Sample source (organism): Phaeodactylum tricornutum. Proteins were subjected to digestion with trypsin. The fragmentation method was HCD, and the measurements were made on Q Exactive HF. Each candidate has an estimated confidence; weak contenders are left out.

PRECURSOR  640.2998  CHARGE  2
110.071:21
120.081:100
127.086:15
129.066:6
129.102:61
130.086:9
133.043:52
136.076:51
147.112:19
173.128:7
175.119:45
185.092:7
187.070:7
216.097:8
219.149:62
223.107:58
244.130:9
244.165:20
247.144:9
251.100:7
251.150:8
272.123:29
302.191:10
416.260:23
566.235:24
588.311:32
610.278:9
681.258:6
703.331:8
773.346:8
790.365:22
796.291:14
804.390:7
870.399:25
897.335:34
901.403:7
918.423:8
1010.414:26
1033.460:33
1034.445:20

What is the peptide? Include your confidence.
FVDQSDGDIQR
Match confidence: high, 99%
Also possible: none in contention

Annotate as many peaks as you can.
175.119 (y1 +R); 416.260 (y3 +IQ); 588.311 (y5 +GD); 703.331 (y6 +D); 790.365 (y7 +S); 918.423 (y8 +Q); 1033.460 (y9 +D); 247.144 (b2 +FV); 773.346 (y7-NH3); 901.403 (y8-NH3); 219.149 (a2); 120.081 (F immonium)

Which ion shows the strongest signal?
Ion: F immonium. m/z: 120.081. Corresponds to the immonium ion of phenylalanine.

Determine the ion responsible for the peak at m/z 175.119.
The ion observed at m/z 175.119 is y1. It represents the last residue (R), charge 1+.